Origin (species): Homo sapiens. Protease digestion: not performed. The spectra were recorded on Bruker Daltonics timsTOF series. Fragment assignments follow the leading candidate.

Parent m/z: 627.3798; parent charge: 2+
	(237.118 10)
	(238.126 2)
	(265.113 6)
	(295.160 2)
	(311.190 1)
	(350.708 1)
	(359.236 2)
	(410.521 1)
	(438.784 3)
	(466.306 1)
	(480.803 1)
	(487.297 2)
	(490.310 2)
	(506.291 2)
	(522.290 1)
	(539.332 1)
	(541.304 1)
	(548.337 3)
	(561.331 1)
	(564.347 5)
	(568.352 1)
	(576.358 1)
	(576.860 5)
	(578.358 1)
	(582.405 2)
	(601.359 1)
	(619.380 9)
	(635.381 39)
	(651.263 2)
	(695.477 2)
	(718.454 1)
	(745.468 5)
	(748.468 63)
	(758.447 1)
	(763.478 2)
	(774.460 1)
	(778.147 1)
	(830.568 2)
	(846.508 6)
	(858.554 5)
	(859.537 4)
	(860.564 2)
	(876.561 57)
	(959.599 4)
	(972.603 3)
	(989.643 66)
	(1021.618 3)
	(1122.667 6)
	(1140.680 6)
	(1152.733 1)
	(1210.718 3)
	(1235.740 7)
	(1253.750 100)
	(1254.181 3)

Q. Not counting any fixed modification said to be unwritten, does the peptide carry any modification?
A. No, none.

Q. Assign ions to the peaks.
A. [(295.160, "y2 +YL"), (564.347, "y4 +RL"), (635.381, "y5 +A"), (748.468, "y6 +I"), (876.561, "y7 +K"), (438.784, "y7(2+)"), (989.643, "y8 +L"), (1152.733, "y9 +Y"), (576.860, "y9(2+)"), (265.113, "b2 +TY"), (506.291, "b4 +LK"), (619.380, "b5 +I"), (846.508, "b7 +AR"), (959.599, "b8 +L"), (1122.667, "b9 +Y"), (859.537, "y7-NH3"), (972.603, "y8-NH3"), (568.352, "y9-NH3(2+)"), (601.359, "b5-H2O"), (237.118, "a2"), (1253.750, "p"), (238.126, "a2 13C")]

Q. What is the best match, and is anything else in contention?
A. TYLKIARLYL
Reliability: 99%

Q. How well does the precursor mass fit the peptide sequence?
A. We calculate m/z 627.3844, so the error is -7.4 ppm.

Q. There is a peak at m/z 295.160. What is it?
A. Peak at m/z 295.160, assigned y2: the last 2 residues (YL), charge 1+.

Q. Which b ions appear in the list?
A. b2, b4, b5, b7, b8 and b9.

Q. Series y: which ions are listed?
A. y2, y4, y5, y6, y7, y8 and y9.